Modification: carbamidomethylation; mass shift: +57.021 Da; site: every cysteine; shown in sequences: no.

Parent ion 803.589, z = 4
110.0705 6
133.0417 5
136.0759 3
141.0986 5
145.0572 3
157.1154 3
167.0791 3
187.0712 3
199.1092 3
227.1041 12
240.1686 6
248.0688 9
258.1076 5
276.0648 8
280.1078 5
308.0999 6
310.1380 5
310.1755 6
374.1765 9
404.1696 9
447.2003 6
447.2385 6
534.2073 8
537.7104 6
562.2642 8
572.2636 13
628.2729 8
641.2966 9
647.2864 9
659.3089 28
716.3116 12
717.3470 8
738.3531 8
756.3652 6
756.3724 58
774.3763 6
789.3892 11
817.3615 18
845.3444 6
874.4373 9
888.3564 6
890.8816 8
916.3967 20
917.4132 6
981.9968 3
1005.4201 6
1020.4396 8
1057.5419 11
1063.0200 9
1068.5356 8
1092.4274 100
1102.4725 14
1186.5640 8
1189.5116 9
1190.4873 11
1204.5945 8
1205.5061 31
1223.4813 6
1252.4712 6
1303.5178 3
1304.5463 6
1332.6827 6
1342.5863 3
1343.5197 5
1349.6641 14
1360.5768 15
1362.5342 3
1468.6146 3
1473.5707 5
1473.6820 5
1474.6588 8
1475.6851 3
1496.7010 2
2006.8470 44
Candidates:
1. SCRPASGTCDLPEFCLGNSGECPPDHYK	confident
PTMs: only the fixed ones; Chemical formula: C132H199N39O47S4; Monoisotopic mass: 3210.3263 Da; Bond coverage: 18 of 27; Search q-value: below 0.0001; Observed mass: 3210.327 Da; Order not shown by the fragments: S1-C2, P4-A5, S6-G7, C9-D10, P12-E13, F14-L16, G20-E21, Y27-K28
Fragment assignments: imm H = 110.0705; imm C(cam) = 133.0417; imm Y = 136.0759; internal-GE = 187.0712; internal-PE-CO = 199.1092; internal-PE = 227.1041; b2 = 248.0688; internal-CD = 276.0648; internal-PPD = 310.1380; y2 = 310.1755; b3 = 404.1696; internal-PPDH = 447.2003; y3 = 447.2385; b10-H2O^2+ = 537.7104; y4 = 562.2642; b5 = 572.2636; y5-H2O = 641.2966; internal-PEFCL = 647.2864; y5 = 659.3089; b7 = 716.3116; y6-H2O = 738.3531; y6 = 756.3652; b8 = 817.3615; y15^2+ = 890.8816; y7 = 916.3967; b10 = 1092.4274; y9 = 1102.4725; y10 = 1189.5116; b11 = 1205.5061; y11 = 1303.5178; y12-NH3 = 1343.5197; y12 = 1360.5768; y17 = 2006.8470

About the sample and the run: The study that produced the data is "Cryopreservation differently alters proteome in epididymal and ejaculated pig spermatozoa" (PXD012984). Organism: Sus scrofa domesticus. The study compares the proteome of fresh and frozen-thawed boar spermatozoa taken from the cauda epididymis and from the ejaculate of the same boars, which differ in how well they survive freezing. Four sperm sources (fresh and frozen-thawed, epididymal and ejaculated) were quantified by SWATH with three technical replicates each. Sperm pellets extracted in urea/thiourea/CHAPS buffer, cleaned by 1D SDS-PAGE, in-gel trypsin digestion; nanoLC C18 180 min gradient on TripleTOF 5600, data-dependent acquisition for the spectral library and SWATH for quantification. Experimental condition: material: spermatozoa. enzyme=trypsin. Analysis was carried out on TripleTOF 5600.